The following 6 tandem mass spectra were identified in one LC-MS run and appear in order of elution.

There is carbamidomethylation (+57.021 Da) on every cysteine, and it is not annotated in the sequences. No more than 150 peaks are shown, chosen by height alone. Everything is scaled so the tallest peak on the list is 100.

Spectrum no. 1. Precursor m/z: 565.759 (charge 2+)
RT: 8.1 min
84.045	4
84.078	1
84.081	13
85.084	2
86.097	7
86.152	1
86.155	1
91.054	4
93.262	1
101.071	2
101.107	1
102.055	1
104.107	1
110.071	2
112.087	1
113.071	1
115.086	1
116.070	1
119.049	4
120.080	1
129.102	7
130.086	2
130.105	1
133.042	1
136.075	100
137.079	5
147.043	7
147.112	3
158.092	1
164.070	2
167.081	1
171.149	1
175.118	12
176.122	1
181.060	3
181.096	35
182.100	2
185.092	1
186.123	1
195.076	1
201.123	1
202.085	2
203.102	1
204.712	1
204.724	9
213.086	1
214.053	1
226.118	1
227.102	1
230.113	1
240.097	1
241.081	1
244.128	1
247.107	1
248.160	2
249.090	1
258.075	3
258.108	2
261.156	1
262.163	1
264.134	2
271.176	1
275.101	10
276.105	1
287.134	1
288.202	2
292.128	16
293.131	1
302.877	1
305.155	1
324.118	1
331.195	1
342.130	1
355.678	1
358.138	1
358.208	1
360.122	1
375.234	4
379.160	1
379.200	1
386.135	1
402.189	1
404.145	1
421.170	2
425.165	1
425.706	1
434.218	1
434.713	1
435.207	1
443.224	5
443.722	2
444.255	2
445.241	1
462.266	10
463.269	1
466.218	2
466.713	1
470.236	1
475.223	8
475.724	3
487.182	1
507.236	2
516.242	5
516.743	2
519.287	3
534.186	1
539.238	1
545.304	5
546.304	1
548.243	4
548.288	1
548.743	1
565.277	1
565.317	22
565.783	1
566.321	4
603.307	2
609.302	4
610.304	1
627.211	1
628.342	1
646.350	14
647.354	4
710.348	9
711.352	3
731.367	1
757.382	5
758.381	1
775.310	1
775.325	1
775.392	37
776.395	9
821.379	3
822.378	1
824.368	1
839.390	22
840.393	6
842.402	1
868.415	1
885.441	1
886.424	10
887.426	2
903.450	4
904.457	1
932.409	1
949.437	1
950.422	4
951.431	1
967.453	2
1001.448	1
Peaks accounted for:
175.118	y1 +R
288.202	y2 +I
375.234	y3 +S
462.266	y4 +S
609.302	y5 +M[Oxidation]
305.155	y5^2
710.348	y6 +T
355.678	y6^2
839.390	y7 +E
967.453	y8 +Q
292.128	b2 +YQ
421.170	b3 +E
158.092	y1-NH3
271.176	y2-NH3
358.208	y3-NH3
444.255	y4-H2O
445.241	y4-NH3
545.304	y5-CH4SO
646.350	y6-CH4SO
775.392	y7-CH4SO
821.379	y7-H2O
903.450	y8-CH4SO
949.437	y8-H2O
950.422	y8-NH3
475.223	y8-H2O^2
275.101	b2-NH3
404.145	b3-NH3
264.134	a2
201.123	internal-SI
230.113	internal-QE-CO
240.097	internal-QE-H2O
249.090	internal-TM[Oxidation]
258.108	internal-QE
84.045	Imm-E-H2O
86.097	Imm-L/I
101.071	Imm-Q
102.055	Imm-E
112.087	Imm-R-NH3
136.075	Imm-Y
137.079	Imm-Y 13C
176.122	y1 13C
276.105	b2-NH3 13C
293.131	b2 13C
463.269	y4 13C
475.724	y8-H2O^2 13C
546.304	y5-CH4SO 13C
610.304	y5 13C
647.354	y6-CH4SO 13C
711.352	y6 13C
776.395	y7-CH4SO 13C
822.378	y7-H2O 13C
840.393	y7 13C
904.457	y8-CH4SO 13C
951.431	y8-NH3 13C
Plausible peptides: {"YQETM[Oxidation]SSIR": "99%"}
PTMs: oxidation on M5 | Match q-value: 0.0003

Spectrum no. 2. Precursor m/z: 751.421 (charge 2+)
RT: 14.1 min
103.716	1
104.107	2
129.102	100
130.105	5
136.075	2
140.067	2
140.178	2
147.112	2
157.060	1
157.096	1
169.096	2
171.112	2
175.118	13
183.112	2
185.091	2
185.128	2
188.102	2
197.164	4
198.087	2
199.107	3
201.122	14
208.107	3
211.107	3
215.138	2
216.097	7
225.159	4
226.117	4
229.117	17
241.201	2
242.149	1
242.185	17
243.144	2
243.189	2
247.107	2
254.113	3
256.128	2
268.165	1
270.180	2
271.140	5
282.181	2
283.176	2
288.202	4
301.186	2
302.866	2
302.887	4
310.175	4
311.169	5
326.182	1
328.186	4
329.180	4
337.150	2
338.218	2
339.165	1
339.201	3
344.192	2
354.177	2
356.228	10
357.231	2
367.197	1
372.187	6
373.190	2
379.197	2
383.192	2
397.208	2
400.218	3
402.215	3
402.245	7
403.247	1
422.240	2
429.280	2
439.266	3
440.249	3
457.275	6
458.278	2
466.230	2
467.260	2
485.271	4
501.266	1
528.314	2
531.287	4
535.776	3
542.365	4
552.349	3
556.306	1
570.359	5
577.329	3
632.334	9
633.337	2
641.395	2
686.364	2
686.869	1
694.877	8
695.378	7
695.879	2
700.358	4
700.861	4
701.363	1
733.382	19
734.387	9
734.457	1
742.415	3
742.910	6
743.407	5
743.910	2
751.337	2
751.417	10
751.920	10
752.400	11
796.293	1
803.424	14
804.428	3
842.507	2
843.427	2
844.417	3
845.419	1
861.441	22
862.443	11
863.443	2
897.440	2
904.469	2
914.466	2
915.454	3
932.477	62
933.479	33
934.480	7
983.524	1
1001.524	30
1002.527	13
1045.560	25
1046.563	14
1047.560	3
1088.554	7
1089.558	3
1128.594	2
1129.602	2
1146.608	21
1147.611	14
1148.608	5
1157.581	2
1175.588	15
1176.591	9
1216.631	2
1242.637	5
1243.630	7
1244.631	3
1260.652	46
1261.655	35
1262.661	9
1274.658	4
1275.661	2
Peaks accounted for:
175.118	y1 +R
288.202	y2 +L
402.245	y3 +N
531.287	y4 +E
632.334	y5 +T
733.382	y6 +T
367.197	y6^2
861.441	y7 +Q
932.477	y8 +A
1045.560	y9 +L
1146.608	y10 +T
1260.652	y11 +N
694.877	y12^2 +K
242.185	b2 +LK
356.228	b3 +N
457.275	b4 +T
570.359	b5 +L
641.395	b6 +A
843.427	y7-H2O
844.417	y7-NH3
914.466	y8-H2O
915.454	y8-NH3
1128.594	y10-H2O
1242.637	y11-H2O
1243.630	y11-NH3
686.364	y12-NH3^2
225.159	b2-NH3
338.218	b3-H2O
339.201	b3-NH3
439.266	b4-H2O
440.249	b4-NH3
552.349	b5-H2O
429.280	a4
542.365	a5
742.415	prec-H2O^2
742.910	prec-NH3^2
751.417	prec^2
185.128	internal-LA
188.102	internal-NT-CO
198.087	internal-NT-H2O
215.138	internal-TL
216.097	internal-NT
243.144	internal-KN
311.169	internal-NTL-H2O
326.182	internal-KNT-H2O
329.180	internal-NTL
344.192	internal-KNT
400.218	internal-NTLA
243.189	b2 13C
357.231	b3 13C
403.247	y3 13C
458.278	b4 13C
633.337	y5 13C
686.869	y12-NH3^2 13C
695.378	y12^2 13C
695.879	y12^2 13C2
734.387	y6 13C
743.407	prec-NH3^2 13C
743.910	prec-NH3^2 13C2
751.920	prec^2 13C
845.419	y7-NH3 13C
862.443	y7 13C
863.443	y7 13C2
933.479	y8 13C
934.480	y8 13C2
1046.563	y9 13C
1047.560	y9 13C2
1129.602	y10-H2O 13C
1147.611	y10 13C
1148.608	y10 13C2
1244.631	y11-NH3 13C
1261.655	y11 13C
1262.661	y11 13C2
Plausible peptides: {"LKNTLAQTTENLR": "99%"}
PTMs: none | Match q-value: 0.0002

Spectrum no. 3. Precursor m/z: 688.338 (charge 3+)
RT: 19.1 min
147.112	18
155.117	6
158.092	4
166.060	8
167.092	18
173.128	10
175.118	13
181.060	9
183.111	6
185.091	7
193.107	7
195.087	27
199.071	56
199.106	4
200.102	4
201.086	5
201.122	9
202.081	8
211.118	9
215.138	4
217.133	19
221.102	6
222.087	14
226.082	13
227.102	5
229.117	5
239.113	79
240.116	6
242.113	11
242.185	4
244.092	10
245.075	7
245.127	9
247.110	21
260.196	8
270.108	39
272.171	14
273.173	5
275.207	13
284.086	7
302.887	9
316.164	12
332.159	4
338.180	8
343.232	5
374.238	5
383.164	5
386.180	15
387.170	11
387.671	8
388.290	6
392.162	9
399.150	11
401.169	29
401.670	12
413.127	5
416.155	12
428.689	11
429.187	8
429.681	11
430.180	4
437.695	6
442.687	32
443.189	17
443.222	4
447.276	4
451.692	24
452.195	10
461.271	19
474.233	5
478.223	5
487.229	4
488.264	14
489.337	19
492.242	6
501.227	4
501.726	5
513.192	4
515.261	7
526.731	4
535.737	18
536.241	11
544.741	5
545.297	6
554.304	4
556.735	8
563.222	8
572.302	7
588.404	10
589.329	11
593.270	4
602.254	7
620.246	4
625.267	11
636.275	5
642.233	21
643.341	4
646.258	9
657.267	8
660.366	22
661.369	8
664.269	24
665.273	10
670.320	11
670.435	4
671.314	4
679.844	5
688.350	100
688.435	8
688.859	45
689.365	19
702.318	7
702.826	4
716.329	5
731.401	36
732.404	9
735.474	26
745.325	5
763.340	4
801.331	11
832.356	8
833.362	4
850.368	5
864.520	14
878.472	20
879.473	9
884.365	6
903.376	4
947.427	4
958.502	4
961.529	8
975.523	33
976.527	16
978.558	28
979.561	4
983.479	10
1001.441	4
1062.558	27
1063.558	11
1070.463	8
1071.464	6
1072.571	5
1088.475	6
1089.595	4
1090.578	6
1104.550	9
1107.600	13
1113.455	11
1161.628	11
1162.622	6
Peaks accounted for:
147.112	y1 +K
260.196	y2 +I
374.238	y3 +N
461.271	y4 +S
589.329	y5 +Q
660.366	y6 +A
731.401	y7 +A
878.472	y8 +F
975.523	y9 +P
488.264	y9^2
1062.558	y10 +S
1161.628	y11 +V
239.113	b2 +TH
386.180	b3 +F
664.269	b5 +YD
801.331	b6 +H
401.169	b6^2
451.692	b7^2 +T
1001.441	b8 +V
501.227	b8^2
1088.475	b9 +S
544.741	b9^2
593.270	b10^2 +P
702.318	b12^2 +FA
242.185	y2-H2O
572.302	y5-NH3
643.341	y6-NH3
958.502	y9-NH3
221.102	b2-H2O
646.258	b5-H2O
392.162	b6-H2O^2
884.365	b7-H2O
442.687	b7-H2O^2
1070.463	b9-H2O
535.737	b9-H2O^2
211.118	a2
636.275	a5
173.128	internal-TV-CO
183.111	internal-TV-H2O
185.091	internal-SP
200.102	internal-AQ
201.122	internal-TV
202.081	internal-SN
217.133	internal-PF-CO
245.127	internal-PF
316.164	internal-PFA
332.159	internal-SPF
338.180	internal-HTV
416.155	internal-YDH
443.222	internal-QSNI
515.261	internal-PFAAQ
563.222	internal-HFYD
240.116	b2 13C
401.670	b6^2 13C
443.189	b7-H2O^2 13C
452.195	b7^2 13C
501.726	b8^2 13C
536.241	b9-H2O^2 13C
661.369	y6 13C
665.273	b5 13C
702.826	b12^2 13C
732.404	y7 13C
879.473	y8 13C
976.527	y9 13C
1063.558	y10 13C
1071.464	b9-H2O 13C
1162.622	y11 13C
Plausible peptides: {"THFYDHTVSPFAAQSNIK": "99%"}
PTMs: none | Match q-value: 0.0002

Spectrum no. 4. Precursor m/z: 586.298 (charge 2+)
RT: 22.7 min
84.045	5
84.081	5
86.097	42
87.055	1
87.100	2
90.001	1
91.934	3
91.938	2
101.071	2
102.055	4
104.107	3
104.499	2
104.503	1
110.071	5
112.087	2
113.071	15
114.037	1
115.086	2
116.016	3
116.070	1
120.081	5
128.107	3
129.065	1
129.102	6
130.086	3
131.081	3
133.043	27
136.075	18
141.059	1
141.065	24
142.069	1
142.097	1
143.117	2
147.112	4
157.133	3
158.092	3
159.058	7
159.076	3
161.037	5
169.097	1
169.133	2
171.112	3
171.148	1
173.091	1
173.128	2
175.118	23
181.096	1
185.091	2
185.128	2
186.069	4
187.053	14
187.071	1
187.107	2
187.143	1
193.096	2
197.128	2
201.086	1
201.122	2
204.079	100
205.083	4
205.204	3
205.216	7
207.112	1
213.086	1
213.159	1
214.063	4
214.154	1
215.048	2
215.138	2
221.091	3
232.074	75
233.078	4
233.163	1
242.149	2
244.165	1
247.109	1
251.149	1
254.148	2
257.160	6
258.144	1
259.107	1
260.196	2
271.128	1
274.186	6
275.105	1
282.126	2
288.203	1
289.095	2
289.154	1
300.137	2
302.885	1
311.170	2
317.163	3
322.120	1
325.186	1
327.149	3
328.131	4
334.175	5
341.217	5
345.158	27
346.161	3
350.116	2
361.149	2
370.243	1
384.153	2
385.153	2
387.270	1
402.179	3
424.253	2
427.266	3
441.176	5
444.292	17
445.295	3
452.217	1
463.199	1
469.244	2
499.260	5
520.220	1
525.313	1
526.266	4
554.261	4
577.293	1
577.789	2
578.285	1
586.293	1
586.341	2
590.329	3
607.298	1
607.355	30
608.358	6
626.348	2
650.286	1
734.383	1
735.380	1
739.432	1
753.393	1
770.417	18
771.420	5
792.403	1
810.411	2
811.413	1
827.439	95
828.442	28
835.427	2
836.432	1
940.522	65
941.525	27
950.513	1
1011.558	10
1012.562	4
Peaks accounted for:
175.118	y1 +R
274.186	y2 +V
387.270	y3 +I
444.292	y4 +G
607.355	y5 +Y
770.417	y6 +Y
827.439	y7 +G
940.522	y8 +L
1011.558	y9 +A
232.074	b2 +CA
345.158	b3 +L
402.179	b4 +G
158.092	y1-NH3
257.160	y2-NH3
370.243	y3-NH3
427.266	y4-NH3
590.329	y5-NH3
753.393	y6-NH3
810.411	y7-NH3
214.063	b2-H2O
327.149	b3-H2O
133.043	a1
204.079	a2
317.163	a3
577.293	prec-H2O^2
577.789	prec-NH3^2
143.117	internal-LG-CO
157.133	internal-AL-CO
171.112	internal-LG
185.128	internal-AL
193.096	internal-GY-CO
213.159	internal-IV
221.091	internal-GY
242.149	internal-ALG
334.175	internal-LGY
384.153	internal-GYY
441.176	internal-GYYG
86.097	Imm-L/I
112.087	Imm-R-NH3
136.075	Imm-Y
87.100	Imm-L/I 13C
205.083	a2 13C
233.078	b2 13C
346.161	b3 13C
445.295	y4 13C
608.358	y5 13C
771.420	y6 13C
811.413	y7-NH3 13C
828.442	y7 13C
941.525	y8 13C
1012.562	y9 13C
Plausible peptides: {"CALGYYGIVR": "99%"}
PTMs: only the fixed ones | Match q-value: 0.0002

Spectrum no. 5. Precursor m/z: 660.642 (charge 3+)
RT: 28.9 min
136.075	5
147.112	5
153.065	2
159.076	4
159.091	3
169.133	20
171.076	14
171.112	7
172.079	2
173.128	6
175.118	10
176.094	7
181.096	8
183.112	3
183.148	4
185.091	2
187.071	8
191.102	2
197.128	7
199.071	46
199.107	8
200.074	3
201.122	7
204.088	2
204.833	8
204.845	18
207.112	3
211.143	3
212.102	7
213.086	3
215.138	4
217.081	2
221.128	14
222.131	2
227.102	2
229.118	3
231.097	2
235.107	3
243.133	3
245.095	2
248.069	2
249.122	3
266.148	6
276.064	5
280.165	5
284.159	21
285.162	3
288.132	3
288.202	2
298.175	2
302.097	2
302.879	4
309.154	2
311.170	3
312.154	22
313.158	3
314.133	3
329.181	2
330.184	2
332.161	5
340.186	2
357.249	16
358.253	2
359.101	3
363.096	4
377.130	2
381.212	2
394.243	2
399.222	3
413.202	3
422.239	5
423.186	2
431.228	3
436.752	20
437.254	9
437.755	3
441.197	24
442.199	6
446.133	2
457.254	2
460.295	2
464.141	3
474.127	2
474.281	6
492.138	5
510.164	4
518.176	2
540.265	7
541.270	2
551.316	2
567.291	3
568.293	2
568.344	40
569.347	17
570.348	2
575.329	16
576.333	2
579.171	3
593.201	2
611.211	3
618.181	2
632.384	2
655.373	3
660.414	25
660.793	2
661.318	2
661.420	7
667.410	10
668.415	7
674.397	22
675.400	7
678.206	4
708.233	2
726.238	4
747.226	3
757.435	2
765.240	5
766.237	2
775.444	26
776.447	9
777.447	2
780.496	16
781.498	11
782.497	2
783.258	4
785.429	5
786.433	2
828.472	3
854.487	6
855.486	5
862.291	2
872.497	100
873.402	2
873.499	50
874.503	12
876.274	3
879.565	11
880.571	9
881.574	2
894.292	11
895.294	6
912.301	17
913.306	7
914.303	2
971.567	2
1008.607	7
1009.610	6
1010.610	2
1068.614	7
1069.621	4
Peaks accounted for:
175.118	y1 +R
288.202	y2 +L
474.281	y3 +W
575.329	y4 +T
674.397	y5 +V
775.444	y6 +T
872.497	y7 +P
436.752	y7^2
971.567	y8 +V
1068.614	y9 +P
873.402	y15^2
235.107	b2 +FS
510.164	b4 +CD
611.211	b5 +T
726.238	b6 +D
783.258	b7 +G
912.301	b8 +E
457.254	y3-NH3
757.435	y6-H2O
854.487	y7-H2O
377.130	b3-H2O
593.201	b5-H2O
708.233	b6-H2O
894.292	b8-H2O
207.112	a2
280.165	internal-VPT-H2O
298.175	internal-VPT
302.097	internal-DGE
363.096	internal-SCD
399.222	internal-PTVT
464.141	internal-SCDT
492.138	internal-CDTD
159.091	Imm-W
437.254	y7^2 13C
437.755	y7^2 13C2
576.333	y4 13C
675.400	y5 13C
776.447	y6 13C
777.447	y6 13C2
855.486	y7-H2O 13C
873.499	y7 13C
874.503	y7 13C2
895.294	b8-H2O 13C
913.306	b8 13C
914.303	b8 13C2
1069.621	y9 13C
Plausible peptides: {"FSCDTDGEPVPTVTWLR": "99%"}
PTMs: only the fixed ones | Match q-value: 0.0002

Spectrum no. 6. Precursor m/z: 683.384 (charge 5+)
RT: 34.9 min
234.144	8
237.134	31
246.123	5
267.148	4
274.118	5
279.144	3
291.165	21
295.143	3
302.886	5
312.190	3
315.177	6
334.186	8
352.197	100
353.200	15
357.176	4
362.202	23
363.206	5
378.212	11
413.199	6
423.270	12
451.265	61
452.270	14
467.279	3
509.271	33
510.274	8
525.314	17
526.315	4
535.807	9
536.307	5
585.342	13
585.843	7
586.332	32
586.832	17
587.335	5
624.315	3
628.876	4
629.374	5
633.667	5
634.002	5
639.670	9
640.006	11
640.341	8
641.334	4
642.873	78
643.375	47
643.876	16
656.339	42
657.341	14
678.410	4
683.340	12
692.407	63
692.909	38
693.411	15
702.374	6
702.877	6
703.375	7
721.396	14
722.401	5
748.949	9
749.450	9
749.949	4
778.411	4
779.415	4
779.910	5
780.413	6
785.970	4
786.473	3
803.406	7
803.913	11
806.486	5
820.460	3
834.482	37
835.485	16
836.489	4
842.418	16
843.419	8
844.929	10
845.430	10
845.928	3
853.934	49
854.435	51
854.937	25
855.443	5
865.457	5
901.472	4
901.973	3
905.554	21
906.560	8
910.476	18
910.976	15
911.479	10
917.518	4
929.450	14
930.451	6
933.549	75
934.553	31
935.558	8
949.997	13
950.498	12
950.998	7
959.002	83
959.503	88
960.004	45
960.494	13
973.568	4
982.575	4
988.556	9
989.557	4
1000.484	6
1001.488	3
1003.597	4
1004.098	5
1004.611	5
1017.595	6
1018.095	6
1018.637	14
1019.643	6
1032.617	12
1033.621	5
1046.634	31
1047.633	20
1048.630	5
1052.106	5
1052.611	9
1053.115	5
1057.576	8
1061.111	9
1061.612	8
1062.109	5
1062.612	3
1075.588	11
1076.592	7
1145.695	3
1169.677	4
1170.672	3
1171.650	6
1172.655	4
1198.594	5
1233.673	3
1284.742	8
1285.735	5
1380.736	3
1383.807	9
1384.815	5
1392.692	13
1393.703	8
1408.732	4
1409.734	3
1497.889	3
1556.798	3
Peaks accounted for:
234.144	y2 +SK
291.165	y3 +G
362.202	y4 +A
509.271	y5 +F
656.339	y6 +F
842.418	y7 +W
929.450	y8 +S
1000.484	y9 +A
1198.594	y11 +PT
1392.692	y13 +PP
803.406	y15^2 +GR
853.934	y16^2 +T
910.476	y17^2 +I
959.002	y18^2 +P
639.670	y18^3
352.197	b3 +TIH
451.265	b4 +V
1171.650	b11
586.332	b11^2
1284.742	b12 +L
642.873	b12^2
1383.807	b13 +V
692.407	b13^2
748.949	b14^2 +I
413.199	y7-NH3^2
844.929	y16-H2O^2
901.472	y17-H2O^2
949.997	y18-H2O^2
1233.673	y23-H2O^2
334.186	b3-H2O
423.270	a4
237.134	internal-HV
246.123	internal-SW-CO
267.148	internal-FF-CO
274.118	internal-SW
295.143	internal-FF
312.190	internal-PIT
315.177	internal-TGR
357.176	internal-PTAS
525.314	internal-PITGR
353.200	b3 13C
363.206	y4 13C
452.270	b4 13C
510.274	y5 13C
526.315	internal-PITGR 13C
586.832	b11^2 13C
587.335	b11^2 13C2
640.006	y18^3 13C
640.341	y18^3 13C2
643.375	b12^2 13C
643.876	b12^2 13C2
657.341	y6 13C
692.909	b13^2 13C
693.411	b13^2 13C2
749.450	b14^2 13C
749.949	b14^2 13C2
803.913	y15^2 13C
843.419	y7 13C
845.430	y16-H2O^2 13C
845.928	y16-H2O^2 13C2
854.435	y16^2 13C
854.937	y16^2 13C2
855.443	y16^2 13C3
901.973	y17-H2O^2 13C
910.976	y17^2 13C
911.479	y17^2 13C2
930.451	y8 13C
950.498	y18-H2O^2 13C
950.998	y18-H2O^2 13C2
959.503	y18^2 13C
960.004	y18^2 13C2
1001.488	y9 13C
1172.655	b11 13C
1285.735	b12 13C
1384.815	b13 13C
1393.703	y13 13C
Plausible peptides: {"TIHVPAGRPIELVIPITGRPPPTASWFFAGSK": "99%"}
PTMs: none | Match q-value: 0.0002

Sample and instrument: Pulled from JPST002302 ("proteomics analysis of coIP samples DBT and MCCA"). Sample species: Mus musculus. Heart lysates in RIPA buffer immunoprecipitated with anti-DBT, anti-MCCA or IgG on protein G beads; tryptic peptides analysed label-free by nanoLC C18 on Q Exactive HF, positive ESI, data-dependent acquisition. Conditions of this sample: genotype: wild type; treatment: anti-MCCA antibody pull-down. Proteins were proteolysed with trypsin. Spectra were acquired by HCD fragmentation.